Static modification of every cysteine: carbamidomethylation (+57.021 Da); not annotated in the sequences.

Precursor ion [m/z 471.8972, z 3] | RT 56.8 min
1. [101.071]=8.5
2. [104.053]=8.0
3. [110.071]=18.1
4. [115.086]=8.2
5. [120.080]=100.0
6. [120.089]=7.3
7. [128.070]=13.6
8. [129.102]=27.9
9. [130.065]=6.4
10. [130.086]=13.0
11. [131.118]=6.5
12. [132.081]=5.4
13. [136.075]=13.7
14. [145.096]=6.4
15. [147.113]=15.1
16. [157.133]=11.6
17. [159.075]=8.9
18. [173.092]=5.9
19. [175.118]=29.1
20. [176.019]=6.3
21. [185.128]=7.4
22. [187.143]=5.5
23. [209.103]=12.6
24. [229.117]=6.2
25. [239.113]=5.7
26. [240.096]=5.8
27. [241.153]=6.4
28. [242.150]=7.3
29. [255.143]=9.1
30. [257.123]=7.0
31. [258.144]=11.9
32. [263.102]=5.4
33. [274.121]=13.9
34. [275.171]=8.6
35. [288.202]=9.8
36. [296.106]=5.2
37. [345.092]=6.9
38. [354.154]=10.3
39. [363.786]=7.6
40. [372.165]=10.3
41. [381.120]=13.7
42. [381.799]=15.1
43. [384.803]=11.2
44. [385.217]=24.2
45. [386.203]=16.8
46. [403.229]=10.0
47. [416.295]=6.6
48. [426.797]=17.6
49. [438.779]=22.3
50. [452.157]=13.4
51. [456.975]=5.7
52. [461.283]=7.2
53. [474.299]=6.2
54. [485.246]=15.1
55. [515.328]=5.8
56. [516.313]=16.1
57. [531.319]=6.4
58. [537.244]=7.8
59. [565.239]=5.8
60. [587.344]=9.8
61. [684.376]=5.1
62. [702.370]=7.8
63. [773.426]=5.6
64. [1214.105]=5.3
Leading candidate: ICYGAFDAIQQK, 99%
PTMs: only the fixed ones
Elemental formula: C63H96N16O19S
Monoisotopic mass: 1412.6758 Da
Cleavages seen: 8 of 11
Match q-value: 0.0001
Observed mass: 1412.670 Da
Order not shown by the fragments: I1-C2, Y3-A5
Identified fragments: 101.071 [Q immonium], 120.080 [F immonium], 129.102 [y1-H2O], 130.086 [y1-NH3], 136.075 [Y immonium], 147.113 [y1], 258.144 [y2-NH3], 274.121 [b2], 275.171 [y2], 381.120 [internal CYG], 385.217 [y3-H2O], 386.203 [y3-NH3], 403.229 [y3], 452.157 [internal CYGA], 516.313 [y4], 537.244 [a5], 565.239 [b5], 587.344 [y5], 702.370 [y6]

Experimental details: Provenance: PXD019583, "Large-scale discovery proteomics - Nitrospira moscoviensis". The sample was obtained from Nitrospira moscoviensis. The sample: run type: fraction series; strain: M-1; genome: NZ_CP011801.1; material: cells; medium: NOB mineral salts medium with nitrite; setting: membrane bioreactor, steady state; extract: soluble protein fraction, high pH reversed-phase fractionated; fraction: high pH fraction 4. Peptides were generated by digestion with trypsin. For these measurements the instrument was Q Exactive.